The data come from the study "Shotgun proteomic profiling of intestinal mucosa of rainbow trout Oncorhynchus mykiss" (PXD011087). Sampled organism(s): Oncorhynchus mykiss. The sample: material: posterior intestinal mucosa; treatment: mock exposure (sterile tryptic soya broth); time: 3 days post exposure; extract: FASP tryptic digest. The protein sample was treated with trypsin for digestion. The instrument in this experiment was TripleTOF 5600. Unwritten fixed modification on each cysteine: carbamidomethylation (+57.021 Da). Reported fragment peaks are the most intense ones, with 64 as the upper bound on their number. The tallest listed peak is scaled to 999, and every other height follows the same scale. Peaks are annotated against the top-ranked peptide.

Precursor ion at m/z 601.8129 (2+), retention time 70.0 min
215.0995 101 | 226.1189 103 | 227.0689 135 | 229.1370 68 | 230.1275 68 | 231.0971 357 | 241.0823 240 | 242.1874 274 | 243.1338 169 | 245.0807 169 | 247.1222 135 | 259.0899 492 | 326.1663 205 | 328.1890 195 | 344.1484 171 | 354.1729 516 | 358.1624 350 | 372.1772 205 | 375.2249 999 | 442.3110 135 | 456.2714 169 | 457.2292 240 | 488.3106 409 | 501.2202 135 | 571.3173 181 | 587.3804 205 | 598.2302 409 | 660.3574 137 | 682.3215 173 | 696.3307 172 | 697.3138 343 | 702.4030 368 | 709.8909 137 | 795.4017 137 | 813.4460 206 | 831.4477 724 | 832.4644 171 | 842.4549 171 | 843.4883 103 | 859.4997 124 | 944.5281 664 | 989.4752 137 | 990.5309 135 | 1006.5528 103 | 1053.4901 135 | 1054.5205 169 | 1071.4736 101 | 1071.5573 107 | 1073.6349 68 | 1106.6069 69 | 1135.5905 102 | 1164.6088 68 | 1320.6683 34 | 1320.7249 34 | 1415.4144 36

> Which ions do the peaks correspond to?
375.2249: y3+ +KDI; 488.3106: y4+ +I; 587.3804: y5+ +V; 702.4030: y6+ +D; 831.4477: y7+ +E; 944.5281: y8+ +L; 259.0899: b2+ +EE; 372.1772: b3+ +L; 501.2202: b4+ +E; 813.4460: y7-H2O+; 241.0823: b2-H2O+; 354.1729: b3-H2O+; 598.2302: b5-H2O+; 697.3138: b6-H2O+; 231.0971: a2+; 242.1874: internal IK; 243.1338: internal EL; 328.1890: internal DVI; 344.1484: internal EDV; 358.1624: internal LED; 457.2292: internal LEDV

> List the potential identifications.
EELEDVIKDI
Chance of being right: 99%

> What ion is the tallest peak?
mz=375.2249; ion=y3+; description=the last 3 residues (KDI), charge 1+

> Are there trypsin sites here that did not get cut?
Uncut after K8; total 1.